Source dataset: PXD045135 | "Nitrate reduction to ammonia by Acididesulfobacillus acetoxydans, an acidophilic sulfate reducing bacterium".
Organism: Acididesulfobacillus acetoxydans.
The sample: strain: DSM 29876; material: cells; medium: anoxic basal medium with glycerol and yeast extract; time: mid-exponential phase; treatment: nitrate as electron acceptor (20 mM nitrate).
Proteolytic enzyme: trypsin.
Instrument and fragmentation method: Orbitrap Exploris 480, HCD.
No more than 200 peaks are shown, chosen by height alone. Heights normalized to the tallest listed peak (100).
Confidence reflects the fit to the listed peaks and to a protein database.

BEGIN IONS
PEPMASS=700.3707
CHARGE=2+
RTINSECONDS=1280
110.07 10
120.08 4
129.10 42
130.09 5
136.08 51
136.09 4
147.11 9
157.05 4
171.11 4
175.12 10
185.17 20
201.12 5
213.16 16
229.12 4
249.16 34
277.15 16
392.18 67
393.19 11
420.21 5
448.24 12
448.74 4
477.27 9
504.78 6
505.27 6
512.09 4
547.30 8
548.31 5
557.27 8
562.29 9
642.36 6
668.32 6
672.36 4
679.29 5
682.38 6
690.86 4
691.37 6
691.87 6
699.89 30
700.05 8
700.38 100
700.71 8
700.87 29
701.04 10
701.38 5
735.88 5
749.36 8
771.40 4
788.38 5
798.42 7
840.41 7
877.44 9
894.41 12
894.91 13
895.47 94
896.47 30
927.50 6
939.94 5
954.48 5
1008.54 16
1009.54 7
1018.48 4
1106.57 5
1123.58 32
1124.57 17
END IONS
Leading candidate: YLDLPLQHASDK
Estimated confidence: high, 99%
Calculated monoisotopic mass: 1398.7143 Da
Mass error: +8.9 ppm
Matched intensity: 57%
Bond coverage: 7 of 11
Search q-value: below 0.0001
Protein: Ribosomal protein uS12 methylthiotransferase RimO (rimO, A0A8S0X6G2)
Residues: 258-269
Protein's organism: Acididesulfobacillus acetoxydans
Ions assigned: y8 = 895.47, b3 = 392.18, Y immonium = 136.08, y1-H2O = 129.10, a2 = 249.16, y10 = 1123.58, y8 13C = 896.47, y10 13C = 1124.57, b2 = 277.15, y8(2+) = 448.24, b3 13C = 393.19, H immonium = 110.07, y1 = 147.11, y10(2+) = 562.29, a4 = 477.27, internal-PLQHA = 547.30, y5 = 557.27, y7 = 798.42, y9(2+) = 504.78, prec-H2O(2+) = 691.37, b4 = 505.27, prec-H2O(2+) 13C = 691.87, y10-NH3 = 1106.57, internal-LD-CO = 201.12, y1-NH3 = 130.09, y4 = 420.21, y8(2+) 13C = 448.74, internal-LD = 229.12